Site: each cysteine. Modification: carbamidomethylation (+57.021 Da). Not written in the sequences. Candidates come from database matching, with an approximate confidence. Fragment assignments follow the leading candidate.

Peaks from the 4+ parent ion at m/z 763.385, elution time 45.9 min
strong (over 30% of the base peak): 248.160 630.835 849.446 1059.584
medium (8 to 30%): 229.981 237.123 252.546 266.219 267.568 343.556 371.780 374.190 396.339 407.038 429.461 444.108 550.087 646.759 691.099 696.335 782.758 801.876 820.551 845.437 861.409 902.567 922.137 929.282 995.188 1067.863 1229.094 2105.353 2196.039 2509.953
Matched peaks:
| m/z | ion |
|---|---|
| 248.160 | y2 |
| 801.876 | b13²⁺ |
| 845.437 | b7-NH3 |
| 849.446 | y8 |
| 1059.584 | y10 |
Top hit: KLETYNIFEHDPDFKNPIGWSTAVTK (about even, 60%)
Observed mass: 3049.511 Da

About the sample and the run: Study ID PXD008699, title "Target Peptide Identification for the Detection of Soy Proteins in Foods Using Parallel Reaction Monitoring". The sample originates from Glycine max. Sample details: material: seed (soy ingredient); extract: Tris-HCl urea DTT PVPP buffer, tryptic digest. Proteins were proteolysed with trypsin. MS2 spectra: HCD, acquired on Q Exactive.